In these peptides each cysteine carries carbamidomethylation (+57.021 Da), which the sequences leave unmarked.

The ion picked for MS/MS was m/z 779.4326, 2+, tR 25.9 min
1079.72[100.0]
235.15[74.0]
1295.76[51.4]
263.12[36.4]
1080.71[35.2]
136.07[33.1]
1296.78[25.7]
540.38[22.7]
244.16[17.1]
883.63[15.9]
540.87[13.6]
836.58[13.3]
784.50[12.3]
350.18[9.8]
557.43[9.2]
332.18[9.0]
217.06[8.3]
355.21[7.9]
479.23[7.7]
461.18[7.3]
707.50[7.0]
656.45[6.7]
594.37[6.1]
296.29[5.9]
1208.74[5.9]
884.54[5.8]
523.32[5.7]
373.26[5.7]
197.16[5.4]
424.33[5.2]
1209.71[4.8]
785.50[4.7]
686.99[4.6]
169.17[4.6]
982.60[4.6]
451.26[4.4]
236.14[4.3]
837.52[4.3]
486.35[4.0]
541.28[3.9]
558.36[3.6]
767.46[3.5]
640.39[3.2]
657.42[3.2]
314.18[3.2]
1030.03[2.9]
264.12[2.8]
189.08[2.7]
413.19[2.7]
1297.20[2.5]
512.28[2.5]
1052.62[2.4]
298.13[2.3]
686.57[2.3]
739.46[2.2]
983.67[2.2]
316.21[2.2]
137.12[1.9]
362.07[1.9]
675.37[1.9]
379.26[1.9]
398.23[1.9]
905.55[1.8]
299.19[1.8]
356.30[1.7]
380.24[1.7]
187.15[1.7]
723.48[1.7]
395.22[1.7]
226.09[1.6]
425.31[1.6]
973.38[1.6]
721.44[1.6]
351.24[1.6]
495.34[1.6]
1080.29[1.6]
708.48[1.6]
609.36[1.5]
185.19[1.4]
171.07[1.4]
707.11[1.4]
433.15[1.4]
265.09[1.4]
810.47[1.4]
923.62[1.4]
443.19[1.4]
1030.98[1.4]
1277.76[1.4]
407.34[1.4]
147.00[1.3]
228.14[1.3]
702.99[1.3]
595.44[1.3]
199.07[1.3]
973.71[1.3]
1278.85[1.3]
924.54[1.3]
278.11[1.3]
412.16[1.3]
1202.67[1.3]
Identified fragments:
- 244.16: y2 +PK
- 373.26: y3 +E
- 486.35: y4 +I
- 557.43: y5 +A
- 656.45: y6 +V
- 784.50: y7 +Q
- 883.63: y8 +V
- 982.60: y9 +V
- 1079.72: y10 +P
- 1208.74: y11 +E
- 1295.76: y12 +S
- 263.12: b2 +YV
- 350.18: b3 +S
- 479.23: b4 +E
- 355.21: y3-H2O
- 767.46: y7-NH3
- 332.18: b3-H2O
- 461.18: b4-H2O
- 235.15: a2
- 451.26: a4
- 540.38: y5-NH3 or y10²⁺
- 351.24: b3 M+1
- 785.50: y7 M+1
- 1209.71: y11 M+1
- 1296.78: y12 M+1
Peptide call: YVSEPVVQVAIEPK
Confidence: secure
Could also be: nothing close
Mods: none
Theoretical neutral mass: 1556.8450 Da
Error: +3.6 ppm
Explained intensity: 62%

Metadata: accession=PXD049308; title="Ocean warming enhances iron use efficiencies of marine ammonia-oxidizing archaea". In terms of species, the sample is from Nitrosopumilus maritimus SCM1. Sample details: strain: SCM1; material: whole cells; medium: trace metal clean medium with 1 mM ammonia. Protease: trypsin. For these measurements the instrument was Orbitrap Fusion. Expect fragment mass errors of up to 0.5 m/z.